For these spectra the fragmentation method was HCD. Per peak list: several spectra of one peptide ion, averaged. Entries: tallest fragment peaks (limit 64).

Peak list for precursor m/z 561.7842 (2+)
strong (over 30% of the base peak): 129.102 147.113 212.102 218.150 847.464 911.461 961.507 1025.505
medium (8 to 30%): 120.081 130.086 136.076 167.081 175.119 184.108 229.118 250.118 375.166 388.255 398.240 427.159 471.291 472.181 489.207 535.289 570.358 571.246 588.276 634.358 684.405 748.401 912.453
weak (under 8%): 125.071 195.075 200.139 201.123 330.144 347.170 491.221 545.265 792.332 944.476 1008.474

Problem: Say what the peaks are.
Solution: 147.113 -> y1; 218.150 -> y2; 388.255 -> y4; 535.289 -> y5; 634.358 -> y6; 748.401 -> y7; 911.461 -> y8; 1025.505 -> y9; 212.102 -> b2; 375.166 -> b3; 489.207 -> b4; 588.276 -> b5; 792.332 -> b7; 129.102 -> y1-H2O; 130.086 -> y1-NH3; 200.139 -> y2-H2O; 201.123 -> y2-NH3; 471.291 -> y5-CH4SO; 570.358 -> y6-CH4SO; 684.405 -> y7-CH4SO; 847.464 -> y8-CH4SO; 961.507 -> y9-CH4SO; 1008.474 -> y9-NH3; 195.075 -> b2-NH3; 472.181 -> b4-NH3; 571.246 -> b5-NH3; 912.453 -> b9-CH4SO; 184.108 -> a2; 347.170 -> a3; 491.221 -> int NYNV; 136.076 -> imm Y

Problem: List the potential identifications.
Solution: PNYNVM(ox)GLAK
Confidence: very high

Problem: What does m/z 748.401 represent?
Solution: The peak at m/z 748.401 belongs to y7, i.e. the last 7 residues (NVMGLAK), charge 1+.